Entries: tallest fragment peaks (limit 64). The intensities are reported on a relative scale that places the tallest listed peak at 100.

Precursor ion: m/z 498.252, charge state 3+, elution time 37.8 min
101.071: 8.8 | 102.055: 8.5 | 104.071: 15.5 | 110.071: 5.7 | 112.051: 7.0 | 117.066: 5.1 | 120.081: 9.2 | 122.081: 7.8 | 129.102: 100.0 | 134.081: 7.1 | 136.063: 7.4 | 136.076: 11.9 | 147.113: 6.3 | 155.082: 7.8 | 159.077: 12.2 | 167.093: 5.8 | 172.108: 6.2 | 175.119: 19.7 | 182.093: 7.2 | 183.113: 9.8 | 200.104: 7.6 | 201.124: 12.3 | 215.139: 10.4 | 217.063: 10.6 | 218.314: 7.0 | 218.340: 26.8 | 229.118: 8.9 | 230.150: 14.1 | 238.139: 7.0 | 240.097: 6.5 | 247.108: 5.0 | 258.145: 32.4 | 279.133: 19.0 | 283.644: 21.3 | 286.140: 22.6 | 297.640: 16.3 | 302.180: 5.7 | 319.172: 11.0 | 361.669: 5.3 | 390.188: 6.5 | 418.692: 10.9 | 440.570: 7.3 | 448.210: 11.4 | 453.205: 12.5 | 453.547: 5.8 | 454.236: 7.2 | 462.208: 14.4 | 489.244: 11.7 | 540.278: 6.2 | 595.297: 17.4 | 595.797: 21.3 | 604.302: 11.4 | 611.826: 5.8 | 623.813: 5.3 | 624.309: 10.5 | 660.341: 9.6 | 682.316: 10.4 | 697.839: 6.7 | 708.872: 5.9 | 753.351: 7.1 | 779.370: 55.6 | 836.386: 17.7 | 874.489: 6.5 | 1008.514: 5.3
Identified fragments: 175.119: y1 +R; 319.172: y3 +SG; 448.210: y4 +E; 682.316: y6 +SF; 779.370: y7 +P; 390.188: y7(2+); 454.236: y8(2+) +K; 1008.514: y9 +T; 540.278: y10(2+) +A; 604.302: y11(2+) +Q; 286.140: b2 +VE[Carbamidomethyl]; 595.297: y11-H2O(2+); 595.797: y11-NH3(2+); 258.145: a2; 101.071: imm Q; 102.055: imm E; 120.081: imm F
Candidates:
* VE[Carbamidomethyl]QATKPSFESGR [low]
* [Carbamidomethyl]-VEQATKPSFESGR [very low]
Positional isomers that this scan does not fully resolve.

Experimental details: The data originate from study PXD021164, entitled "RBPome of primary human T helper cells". The biological source of the sample is Homo sapiens. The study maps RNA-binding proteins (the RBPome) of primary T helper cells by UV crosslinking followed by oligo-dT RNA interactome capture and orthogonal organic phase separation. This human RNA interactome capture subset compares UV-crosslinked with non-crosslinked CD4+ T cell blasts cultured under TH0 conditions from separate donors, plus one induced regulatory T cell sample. The proteins underwent trypsin digestion. How were the spectra acquired? On Q Exactive HF, using HCD.